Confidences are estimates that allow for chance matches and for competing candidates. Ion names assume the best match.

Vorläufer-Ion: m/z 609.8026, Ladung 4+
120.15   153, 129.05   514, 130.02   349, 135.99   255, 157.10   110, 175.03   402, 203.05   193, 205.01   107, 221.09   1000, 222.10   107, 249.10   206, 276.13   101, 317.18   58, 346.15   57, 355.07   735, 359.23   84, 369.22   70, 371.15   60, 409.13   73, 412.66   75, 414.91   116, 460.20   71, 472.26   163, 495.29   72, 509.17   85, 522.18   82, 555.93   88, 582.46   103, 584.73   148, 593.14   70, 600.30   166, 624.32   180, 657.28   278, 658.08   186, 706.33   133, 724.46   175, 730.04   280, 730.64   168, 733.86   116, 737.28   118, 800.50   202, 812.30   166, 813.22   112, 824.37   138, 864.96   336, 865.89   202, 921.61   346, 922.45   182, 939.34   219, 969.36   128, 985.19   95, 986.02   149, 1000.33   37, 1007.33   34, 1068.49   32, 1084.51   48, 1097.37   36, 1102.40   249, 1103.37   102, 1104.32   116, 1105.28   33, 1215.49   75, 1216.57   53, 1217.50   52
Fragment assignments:
- a2, 221.09
- b6++, 355.07
- y1, 175.03
- y15++, 921.61
- y14++, 864.96
- y18+++, 730.04
- b2, 249.10
- y13++, 800.50
- y5, 600.30
- y4, 472.26
- immonium F, 120.15
- y8, 969.36
- y6, 737.28
- y1-H2O, 157.10
- y3, 359.23
- y6++, 369.22
- y9, 1097.37
Peptide: TFAFKIEDEEEKCEHQLALR, secure, 99%
Mods: none
Elemental formula: C107H166N28O35S
Calculated mass: 2435.1791 Da
Mass error: +0.9 ppm
Intensity explained: 43%
Cleavages seen: 11 of 19
Taxon: Xenopus laevis
Neutral mass: 2435.181 Da

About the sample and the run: Species: Xenopus laevis. Sample conditions: material: egg extract; extract: biotinylated H3.3 N-terminal tail peptide pull-down, streptavidin beads. The protease used was trypsin. Mass spectrometer: Orbitrap Fusion. Fragmentation method: HCD. The fragment scans are low resolution (about ±0.5 m/z).